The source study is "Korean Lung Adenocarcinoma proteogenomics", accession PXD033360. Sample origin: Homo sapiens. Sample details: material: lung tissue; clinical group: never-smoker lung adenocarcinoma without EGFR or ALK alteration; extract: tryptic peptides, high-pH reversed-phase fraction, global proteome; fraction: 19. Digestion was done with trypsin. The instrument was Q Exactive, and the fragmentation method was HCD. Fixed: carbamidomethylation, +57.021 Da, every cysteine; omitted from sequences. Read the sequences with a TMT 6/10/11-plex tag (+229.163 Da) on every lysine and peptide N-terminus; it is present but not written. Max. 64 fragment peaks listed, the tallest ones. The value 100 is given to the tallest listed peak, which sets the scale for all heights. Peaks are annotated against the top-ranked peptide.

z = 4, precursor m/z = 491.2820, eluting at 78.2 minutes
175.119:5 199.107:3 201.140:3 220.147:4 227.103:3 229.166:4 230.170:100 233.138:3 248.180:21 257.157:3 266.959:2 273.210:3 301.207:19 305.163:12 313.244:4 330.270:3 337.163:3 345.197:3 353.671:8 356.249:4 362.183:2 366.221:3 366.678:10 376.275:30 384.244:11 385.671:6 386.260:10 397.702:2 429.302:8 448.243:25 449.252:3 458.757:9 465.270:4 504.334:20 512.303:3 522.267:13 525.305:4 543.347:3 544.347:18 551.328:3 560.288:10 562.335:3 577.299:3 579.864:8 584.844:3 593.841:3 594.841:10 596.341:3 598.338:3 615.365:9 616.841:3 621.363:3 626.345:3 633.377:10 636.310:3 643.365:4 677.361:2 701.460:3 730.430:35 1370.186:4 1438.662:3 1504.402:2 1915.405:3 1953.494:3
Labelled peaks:
ion	m/z
y1 +K	376.275
y2 +Q	504.334
y3 +E	633.377
y4 +P	730.430
y5 2+ +K	544.347
y6 2+ +A	579.864
b1 +A	301.207
b2 +M[+15.9949]	448.243
b7 2+	616.841
y3-H2O	615.365
b2-CH4SO	384.244
b3-CH4SO	512.303
b4-CH4SO	626.345
a1	273.210
int. NAK	543.347
tag ion	230.170
Sequence: AM[+15.9949]QNNAKPEQK
Estimated probability: 0.99
Modifications: oxidation on M2
Elemental formula: C75[13C]12H147N20[15N]3O25S
Theoretical neutral mass: 1961.0973 Da
Precursor error: +0.8 ppm
Backbone bonds with an ion: 8 of 10
Observed mass: 1961.099 Da
Residues the ladder does not order: Q3-N5